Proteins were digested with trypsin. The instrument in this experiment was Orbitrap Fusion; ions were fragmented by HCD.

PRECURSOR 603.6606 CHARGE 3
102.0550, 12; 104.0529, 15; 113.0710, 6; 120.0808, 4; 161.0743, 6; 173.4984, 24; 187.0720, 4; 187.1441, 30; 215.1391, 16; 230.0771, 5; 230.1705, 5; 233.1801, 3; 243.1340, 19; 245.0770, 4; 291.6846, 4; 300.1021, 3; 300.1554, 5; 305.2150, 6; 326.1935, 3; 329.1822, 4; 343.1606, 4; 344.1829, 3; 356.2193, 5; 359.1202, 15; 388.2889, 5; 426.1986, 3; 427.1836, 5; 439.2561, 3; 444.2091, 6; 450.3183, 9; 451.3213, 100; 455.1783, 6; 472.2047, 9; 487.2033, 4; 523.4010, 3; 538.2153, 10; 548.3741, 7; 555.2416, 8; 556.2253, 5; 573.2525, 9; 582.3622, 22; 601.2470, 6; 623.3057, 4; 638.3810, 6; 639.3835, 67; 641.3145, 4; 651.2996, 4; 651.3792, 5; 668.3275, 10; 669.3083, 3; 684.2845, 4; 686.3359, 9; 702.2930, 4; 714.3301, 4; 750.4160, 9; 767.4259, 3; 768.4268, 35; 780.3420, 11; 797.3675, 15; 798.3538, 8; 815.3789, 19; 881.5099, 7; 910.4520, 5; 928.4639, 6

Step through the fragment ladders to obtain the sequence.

The precursor sits at m/z 603.6606 with charge 3+, so the neutral mass is 1807.960 Da.

The y series is read from the C-terminus and starts from water plus a proton (19.018):
y1 451.3213: +432.3035 = K(+304.21)
y2 582.3622: +131.0409 = M
y3 639.3835: +57.0213 = G
y4 768.4268: +129.0433 = E
y5 881.5099: +113.0831 = L/I
End of the y ladder to MH+: 927.46 = an unassigned stretch

The b ladder begins at 1.007 (a proton) and is read from the N-terminus:
b2 215.1391: +214.1318 = a gap that fits L/I + T (order open)
b3 329.1822: +114.0431 = N
b4 444.2091: +115.0269 = D
b5 573.2525: +129.0434 = E
b6 686.3359: +113.0834 = L/I
b7 815.3789: +129.0430 = E
b8 928.4639: +113.0850 = L/I

Result: {214.1318}NDELELLEGMK(+304.21), incomplete where a mass is shown. Mass does not tell L from I, so L stands for either.

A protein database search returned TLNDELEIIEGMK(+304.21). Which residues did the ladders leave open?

214.1318: TL, 214.132 by calculation
Whole peptide: calculated 1807.956 Da, measured 1807.960.

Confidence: near certain, 99%
Annotated peaks: 102.0550 is E immonium, 104.0529 is M immonium, 187.0720 is internal EG, 187.1441 is a2+, 215.1391 is b2+, 230.0771 is internal ND, 243.1340 is internal EL, 245.0770 is internal DE, 291.6846 is y2++, 300.1554 is internal IEG, 305.2150 is intact tag, 329.1822 is b3+, 343.1606 is internal LND, 356.2193 is internal LEI, 359.1202 is internal NDE, 426.1986 is b4-H2O+, 427.1836 is b4-NH3+, 444.2091 is b4+, 451.3213 is y1+, 472.2047 is internal LNDE, 487.2033 is internal DELE, 555.2416 is b5-H2O+, 556.2253 is b5-NH3+, 573.2525 is b5+, 582.3622 is y2+, 639.3835 is y3+, 668.3275 is b6-H2O+, 669.3083 is b6-NH3+, 686.3359 is b6+, 750.4160 is y4-H2O+, 768.4268 is y4+, 797.3675 is b7-H2O+, 798.3538 is b7-NH3+, 815.3789 is b7+, 881.5099 is y5+, 910.4520 is b8-H2O+, 928.4639 is b8+